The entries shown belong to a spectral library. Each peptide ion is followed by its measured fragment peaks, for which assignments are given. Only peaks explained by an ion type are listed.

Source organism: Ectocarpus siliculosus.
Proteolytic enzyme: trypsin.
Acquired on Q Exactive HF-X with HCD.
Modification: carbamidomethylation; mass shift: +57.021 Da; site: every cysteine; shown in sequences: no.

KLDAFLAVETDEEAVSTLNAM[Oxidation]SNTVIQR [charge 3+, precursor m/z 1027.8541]
303.177 57 y2
416.262 75 y3
428.252 14 b4
515.329 24 y4
575.316 23 b5
616.377 20 y5
666.839 16 b12++
688.400 25 b6
717.355 13 y13-NH3++
730.419 19 y6
731.349 30 b13++
759.445 42 b7
766.875 31 b14++
817.450 56 y7
858.511 70 b8
964.484 53 y8
987.551 35 b9
1018.502 17 y9-NH3
1035.525 46 y9
1059.537 14 b20++
1085.569 48 y10-CH4SO
1088.583 18 b10
1132.538 18 y10-NH3
1149.569 100 y10
1203.603 21 b11
1262.651 36 y11
1332.674 16 b12
1363.688 24 y12
1433.702 23 y13-NH3
1450.736 49 y13
1461.708 20 b13
1532.743 43 b14
1631.832 33 b15
Estimated probability: 99%

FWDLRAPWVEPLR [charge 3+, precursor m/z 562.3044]
120.081 100 immonium F
159.091 14 immonium W
175.119 23 y1
306.160 28 a2
385.257 27 y3
514.300 15 y4
613.365 12 y5
618.863 61 y10++
676.379 89 y11++
769.422 32 y12++
799.447 8 y6
Estimated probability: 99%

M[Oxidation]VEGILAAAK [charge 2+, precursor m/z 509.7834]
72.081 6 immonium V
84.045 12 immonium E-H2O
84.081 4 immonium K-NH3
86.097 15 immonium L/I
102.055 3 immonium E
129.102 14 y1-H2O
130.087 3 y1-NH3
147.113 6 y1
218.150 4 y2
219.114 100 a2
247.111 6 b2
289.187 3 y3
376.154 3 b3
477.784 5 p-CH4SO++
643.411 5 y7
772.457 11 y8
Estimated probability: 99%

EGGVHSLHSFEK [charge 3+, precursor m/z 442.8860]
102.055 14 a1
110.072 100 immonium H
120.081 23 immonium F
129.102 78 y1-H2O
130.086 41 y1-NH3
147.113 52 y1
159.077 24 a2
169.061 5 b2-H2O
225.098 5 internal-HS
258.145 8 y2-H2O
276.155 6 y2
324.162 7 y5++
372.167 7 internal-HSF
423.223 5 y3
436.882 26 p-H2O+++
462.210 6 b5-H2O
492.747 10 y8++
493.249 10 y8++ isotope
510.256 17 y4
549.243 7 b6-H2O
581.767 7 b11-H2O++
599.304 5 y11++
662.323 6 b7-H2O
Estimated probability: 99%

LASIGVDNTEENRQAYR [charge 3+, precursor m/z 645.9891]
157.134 20 a2
159.077 2 internal-AS
173.129 19 internal-SI-CO
175.119 5 y1
185.129 22 b2
201.124 4 internal-SI
254.150 16 b3-H2O
258.145 2 internal-SIG
272.161 13 b3
329.182 1 internal-ASIG
367.235 2 b4-H2O
404.212 3 y6++
409.222 1 y3
468.738 2 y7++
533.261 1 y8++
537.280 1 y4
583.785 2 y9++
640.803 22 y10++
689.809 2 y11-NH3++
698.317 18 y11++
747.852 13 y12++
767.358 2 y13-H2O++
767.854 4 y13-NH3++
776.362 100 y13++
790.394 2 y6-NH3
807.419 1 y6
832.906 15 y14++
867.412 3 y15-H2O++
867.911 3 y15-NH3++
876.419 61 y15++
902.937 2 y16-H2O++
903.441 3 y16-H2O++ isotope
911.939 17 y16++
919.442 2 y7-NH3
1048.480 2 y8-NH3
1149.523 1 y9-NH3
1378.598 2 y11-NH3
Estimated probability: 99%